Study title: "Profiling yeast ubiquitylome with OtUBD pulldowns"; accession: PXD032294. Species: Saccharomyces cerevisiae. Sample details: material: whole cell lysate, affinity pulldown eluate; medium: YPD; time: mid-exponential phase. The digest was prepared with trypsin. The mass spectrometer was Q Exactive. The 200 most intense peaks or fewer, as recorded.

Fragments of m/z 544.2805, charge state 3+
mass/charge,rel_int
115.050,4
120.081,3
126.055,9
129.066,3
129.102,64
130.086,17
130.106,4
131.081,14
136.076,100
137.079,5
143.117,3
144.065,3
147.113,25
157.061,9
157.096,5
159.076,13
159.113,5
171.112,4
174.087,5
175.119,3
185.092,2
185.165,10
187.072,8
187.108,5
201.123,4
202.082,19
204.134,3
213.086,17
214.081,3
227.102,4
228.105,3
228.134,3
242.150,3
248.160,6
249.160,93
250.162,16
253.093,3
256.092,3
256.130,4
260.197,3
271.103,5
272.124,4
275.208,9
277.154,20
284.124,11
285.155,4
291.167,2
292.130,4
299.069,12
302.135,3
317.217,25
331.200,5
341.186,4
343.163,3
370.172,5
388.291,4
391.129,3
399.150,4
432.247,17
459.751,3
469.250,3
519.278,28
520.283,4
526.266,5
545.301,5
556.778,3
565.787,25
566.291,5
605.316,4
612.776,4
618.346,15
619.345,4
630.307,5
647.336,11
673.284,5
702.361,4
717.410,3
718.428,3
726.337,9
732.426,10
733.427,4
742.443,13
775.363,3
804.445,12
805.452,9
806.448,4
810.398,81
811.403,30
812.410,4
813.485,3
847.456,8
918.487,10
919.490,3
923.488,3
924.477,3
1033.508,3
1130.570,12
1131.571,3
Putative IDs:
1) NSSVIPDAN[Deamidated]GGLKETK 99%
Modifications: deamidation on N9
Formula: C68H115N19O27
Explained intensity: 23%
Backbone bonds with an ion: 8 of 15
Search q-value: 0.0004
Measured neutral mass: 1629.820 Da
Matched peaks:
mz,ion
147.11,y1
248.16,y2
732.43,y7
847.46,y8
918.49,y9
459.75,y9++
1033.51,y10
1130.57,y11
565.79,y11++
202.08,b2
129.10,y1-H2O
130.09,y1-NH3
556.78,y11-H2O++
271.10,b3-H2O
370.17,b4-H2O
174.09,a2
130.11,y1-H2O iso1
566.29,y11++ iso1
733.43,y7 iso1
919.49,y9 iso1
1131.57,y11 iso1